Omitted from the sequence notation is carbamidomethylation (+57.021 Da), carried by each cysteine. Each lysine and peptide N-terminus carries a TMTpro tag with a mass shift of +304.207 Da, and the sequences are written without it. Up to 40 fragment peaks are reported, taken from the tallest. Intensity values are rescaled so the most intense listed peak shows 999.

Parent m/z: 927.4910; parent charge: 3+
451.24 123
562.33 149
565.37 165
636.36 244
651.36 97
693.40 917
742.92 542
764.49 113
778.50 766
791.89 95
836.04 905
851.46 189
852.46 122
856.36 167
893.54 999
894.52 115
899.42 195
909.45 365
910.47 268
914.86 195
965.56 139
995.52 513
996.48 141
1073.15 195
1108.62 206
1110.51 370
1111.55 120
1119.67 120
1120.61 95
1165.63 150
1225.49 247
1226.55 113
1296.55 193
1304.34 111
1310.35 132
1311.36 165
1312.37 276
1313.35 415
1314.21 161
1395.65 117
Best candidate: KQEEFDVAN[+0.9840]N[+0.9840]GSSQANK
Chance of being right: 0.99
Formula: C100[13C]21H193N25[15N]6O42 | Theoretical neutral mass: 2779.4446 Da | Error: +2.4 ppm | Share of listed intensity explained: 72% | Backbone bonds with an ion: 11 of 16 | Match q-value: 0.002 | Source protein: Tripeptidyl-peptidase 2 (TPP2, P29144) | Taxon: Homo sapiens | Precursor neutral mass: 2779.451 Da
Identified fragments:
- 451.24: y1
- 565.37: y2
- 636.36: y3
- 764.49: y4
- 851.46: y5
- 995.52: y7
- 1110.51: y8
- 1225.49: y9
- 1296.55: y10
- 1395.65: y11
- 562.33: b4²⁺
- 693.40: b6²⁺
- 742.92: b7²⁺
- 778.50: b8²⁺
- 836.04: b9²⁺
- 893.54: b10²⁺
- 965.56: b12²⁺
- 1073.15: b14²⁺
- 1108.62: b15²⁺
- 1165.63: b16²⁺
- 852.46: y5 M+1
- 996.48: y7 M+1
- 1111.55: y8 M+1
- 1226.55: y9 M+1

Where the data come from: Species of origin: Homo sapiens. Sample details: material: retina (macular punch inferior to fovea); mixed in multiplex: post-mortem interval 12 h and 18 h, 7 donors; fraction: high pH fraction 22% acetonitrile. The digest was prepared with trypsin. These are CID spectra acquired on Orbitrap Eclipse. Fragment tolerance: 0.5 m/z.